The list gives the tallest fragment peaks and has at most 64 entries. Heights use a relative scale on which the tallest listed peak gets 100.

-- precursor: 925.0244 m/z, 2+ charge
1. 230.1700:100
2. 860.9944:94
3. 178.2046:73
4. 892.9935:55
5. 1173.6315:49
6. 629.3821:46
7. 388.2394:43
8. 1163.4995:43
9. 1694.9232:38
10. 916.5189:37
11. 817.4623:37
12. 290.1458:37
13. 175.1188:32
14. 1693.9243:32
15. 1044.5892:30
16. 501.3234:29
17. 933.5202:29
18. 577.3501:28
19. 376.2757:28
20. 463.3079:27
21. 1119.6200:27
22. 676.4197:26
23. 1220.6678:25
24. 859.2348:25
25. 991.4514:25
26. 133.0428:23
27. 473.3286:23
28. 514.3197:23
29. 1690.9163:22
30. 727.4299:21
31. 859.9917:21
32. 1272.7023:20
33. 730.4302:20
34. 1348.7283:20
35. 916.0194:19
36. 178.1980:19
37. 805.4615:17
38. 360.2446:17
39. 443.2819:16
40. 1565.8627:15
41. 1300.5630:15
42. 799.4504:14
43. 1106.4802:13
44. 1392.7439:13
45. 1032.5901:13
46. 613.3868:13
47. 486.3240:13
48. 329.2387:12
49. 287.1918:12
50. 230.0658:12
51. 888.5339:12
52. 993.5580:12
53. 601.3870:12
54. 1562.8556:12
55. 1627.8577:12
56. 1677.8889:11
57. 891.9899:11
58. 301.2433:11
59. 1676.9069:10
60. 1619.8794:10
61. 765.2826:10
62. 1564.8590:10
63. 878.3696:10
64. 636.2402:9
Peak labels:
- y1, 376.2757
- y2, 463.3079
- y3, 577.3501
- y4, 676.4197
- y5, 805.4615
- y6, 933.5202
- y7, 1032.5901
- y8, 1119.6200
- y9, 1220.6678
- y10, 1348.7283
- y12, 1562.8556
- b1, 287.1918
- b2, 388.2394
- b3, 501.3234
- b4, 629.3821
- b5, 730.4302
- b6, 817.4623
- b8, 1044.5892
- b9, 1173.6315
- b10, 1272.7023
- b6-H2O, 799.4504
- a2, 360.2446
- a3, 473.3286
- a4, 601.3870
- parent-H2O²⁺, 916.0194
- intact tag, 230.1700
- parent-H2O²⁺ M+1, 916.5189
Call: [+229.1629]-GTIQTSVQEVNSK[+229.1629], probability 99%
Mods: a TMT 6/10/11-plex tag on the N-terminus and a TMT 6/10/11-plex tag on K13
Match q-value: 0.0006
Protein's organism: Mus musculus
Specificity: one end was not made by the enzyme
Order taken from the database: none

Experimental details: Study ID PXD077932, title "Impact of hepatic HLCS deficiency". Organism of origin: Mus musculus. Sample conditions: run type: fraction series; material: liver; genotype: Hlcs floxed; time: 24 h fasted; tmt mix: eGFP-injected control and iCre-injected Hlcs liver knockout; fraction: 1. enzyme=trypsin. Fragmentation: HCD; instrument: Orbitrap Fusion Lumos.